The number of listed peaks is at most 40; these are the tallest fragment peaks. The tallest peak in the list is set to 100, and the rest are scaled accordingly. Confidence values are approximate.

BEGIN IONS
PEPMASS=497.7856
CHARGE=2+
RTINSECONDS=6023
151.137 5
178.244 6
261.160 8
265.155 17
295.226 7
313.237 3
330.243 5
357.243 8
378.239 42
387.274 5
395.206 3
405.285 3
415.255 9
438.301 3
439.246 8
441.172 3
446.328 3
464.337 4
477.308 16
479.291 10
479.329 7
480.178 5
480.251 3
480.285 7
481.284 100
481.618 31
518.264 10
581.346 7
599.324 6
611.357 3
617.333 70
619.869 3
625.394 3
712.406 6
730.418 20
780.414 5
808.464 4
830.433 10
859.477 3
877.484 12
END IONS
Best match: TLSCVIIFV [0.80]; alternatively TLSCIVIFV [0.10]
Two adjacent residues could be the other way round.
Neutral mass: 993.557 Da
Fragment ions, assuming the first: 265.16 is y2, 378.24 is y3, 617.33 is b6, 730.42 is b7, 877.48 is b8, 599.32 is b6-H2O, 712.41 is b7-H2O, 859.48 is b8-H2O

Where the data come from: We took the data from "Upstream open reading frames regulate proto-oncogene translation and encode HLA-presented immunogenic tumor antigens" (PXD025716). Organism(s): Homo sapiens. Experimental condition: material: CD34-enriched hematopoietic progenitor cells from mobilized blood; clinical group: benign (no hematological malignancy); extract: HLA class I peptides (W6/32 immunoaffinity); method: nano-LC-MS/MS, Orbitrap Fusion Lumos, CID, positive. Data were acquired on peptides that had not been treated with a protease. Fragmentation by CID.